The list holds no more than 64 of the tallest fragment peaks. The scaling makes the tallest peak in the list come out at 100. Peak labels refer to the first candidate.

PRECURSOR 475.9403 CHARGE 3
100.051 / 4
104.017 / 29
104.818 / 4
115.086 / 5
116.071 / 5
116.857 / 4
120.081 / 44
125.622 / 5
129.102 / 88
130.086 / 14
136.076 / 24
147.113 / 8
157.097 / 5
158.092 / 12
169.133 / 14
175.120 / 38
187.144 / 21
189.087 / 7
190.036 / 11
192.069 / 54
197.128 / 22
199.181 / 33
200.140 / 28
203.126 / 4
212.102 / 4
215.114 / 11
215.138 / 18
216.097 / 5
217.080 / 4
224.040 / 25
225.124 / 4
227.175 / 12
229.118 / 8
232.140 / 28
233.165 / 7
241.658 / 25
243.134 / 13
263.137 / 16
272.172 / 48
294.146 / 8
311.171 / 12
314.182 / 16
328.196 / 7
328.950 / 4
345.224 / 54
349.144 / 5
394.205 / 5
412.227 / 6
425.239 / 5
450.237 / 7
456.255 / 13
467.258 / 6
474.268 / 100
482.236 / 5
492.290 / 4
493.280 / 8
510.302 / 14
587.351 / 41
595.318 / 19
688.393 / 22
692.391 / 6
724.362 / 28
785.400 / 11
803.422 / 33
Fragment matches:
175.120: y1 +R
232.140: y2 +G
345.224: y3 +L
474.268: y4 +E
587.351: y5 +L
688.393: y6 +T
803.422: y7 +D
200.140: b2 +AK
314.182: b3 +N
510.302: b5 +PV
158.092: y1-17
215.114: y2-17
328.196: y3-17
456.255: y4-18
450.237: y8-17^2+
394.205: b4-17
492.290: b5-18
493.280: b5-17
311.171: internal NPV
425.239: internal PVID
Top candidate: AKNPVIDTLELGR (confidence 0.98)
Theoretical neutral mass: 1424.7987 Da
Precursor error: +0.2 ppm
Explained intensity: 40%
Protein: DNA polymerase III PolC-type (polC, P13267)
Location: 527-539
Taxon: Bacillus subtilis
Measured neutral mass: 1424.799 Da
Residues whose order the peaks leave open: A1-K2, P4-V5

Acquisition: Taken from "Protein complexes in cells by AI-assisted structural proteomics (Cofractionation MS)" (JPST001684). This one is from Bacillus subtilis subsp. subtilis str. 168. Sample conditions: strain: 168. The proteins underwent trypsin digestion. The peptides were measured on Q Exactive.